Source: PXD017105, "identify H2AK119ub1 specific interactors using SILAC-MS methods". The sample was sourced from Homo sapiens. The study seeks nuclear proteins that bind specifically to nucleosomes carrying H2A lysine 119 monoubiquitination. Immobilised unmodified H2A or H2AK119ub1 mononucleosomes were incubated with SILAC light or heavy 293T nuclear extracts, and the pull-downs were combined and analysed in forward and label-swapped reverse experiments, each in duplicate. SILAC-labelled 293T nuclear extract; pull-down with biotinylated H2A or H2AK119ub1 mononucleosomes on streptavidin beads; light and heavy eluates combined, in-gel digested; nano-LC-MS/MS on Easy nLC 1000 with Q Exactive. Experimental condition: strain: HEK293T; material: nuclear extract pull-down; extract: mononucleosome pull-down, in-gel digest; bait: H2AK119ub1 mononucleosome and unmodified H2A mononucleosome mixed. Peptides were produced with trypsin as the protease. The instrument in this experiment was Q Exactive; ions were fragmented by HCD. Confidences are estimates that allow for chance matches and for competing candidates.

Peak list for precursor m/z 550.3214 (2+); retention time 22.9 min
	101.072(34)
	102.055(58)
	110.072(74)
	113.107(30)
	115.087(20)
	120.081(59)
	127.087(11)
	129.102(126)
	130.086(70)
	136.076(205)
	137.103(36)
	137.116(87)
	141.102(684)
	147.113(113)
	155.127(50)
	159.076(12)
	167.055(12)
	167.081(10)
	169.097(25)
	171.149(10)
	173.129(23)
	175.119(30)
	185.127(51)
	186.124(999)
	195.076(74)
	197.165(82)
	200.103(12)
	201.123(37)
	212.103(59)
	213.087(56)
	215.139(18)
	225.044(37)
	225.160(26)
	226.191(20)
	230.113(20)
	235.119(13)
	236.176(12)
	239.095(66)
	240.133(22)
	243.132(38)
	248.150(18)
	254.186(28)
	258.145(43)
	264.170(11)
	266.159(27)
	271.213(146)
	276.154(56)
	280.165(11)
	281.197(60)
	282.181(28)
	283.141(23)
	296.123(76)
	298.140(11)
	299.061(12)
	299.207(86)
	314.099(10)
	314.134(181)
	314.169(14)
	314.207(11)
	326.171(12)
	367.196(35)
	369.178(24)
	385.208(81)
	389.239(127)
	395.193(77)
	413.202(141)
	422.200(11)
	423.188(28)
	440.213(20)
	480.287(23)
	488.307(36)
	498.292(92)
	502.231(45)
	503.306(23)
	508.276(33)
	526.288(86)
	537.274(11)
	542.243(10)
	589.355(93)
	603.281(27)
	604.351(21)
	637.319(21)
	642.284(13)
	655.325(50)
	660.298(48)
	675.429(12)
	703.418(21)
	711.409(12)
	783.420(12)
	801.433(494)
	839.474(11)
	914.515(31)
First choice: K[Carbamidomethyl]IPDTVLEK - 0.55; else [Carbamidomethyl]-KIPDTVLEK - 0.35
Protein match: DNA-dependent protein kinase catalytic subunit (PRKDC, P78527); Taxon: Homo sapiens
Matched peaks for the leading candidate: immonium E = 102.055; y1-H2O = 129.102; y1-NH3 = 130.086; y1 = 147.113; y2-H2O = 258.145; a2 = 271.213; y2 = 276.154; b2-H2O = 281.197; b2-NH3 = 282.181; internal PDT-H2O = 296.123; b2 = 299.207; internal PDT = 314.134; internal TVL = 314.207; internal IPD = 326.171; y3 = 389.239; internal PDTV = 413.202; y4 = 488.307; internal PDTVL = 526.288; y5 = 589.355; internal PDTVLE = 655.325; b6 = 711.409; y7-H2O = 783.420; y7 = 801.433; y8 = 914.515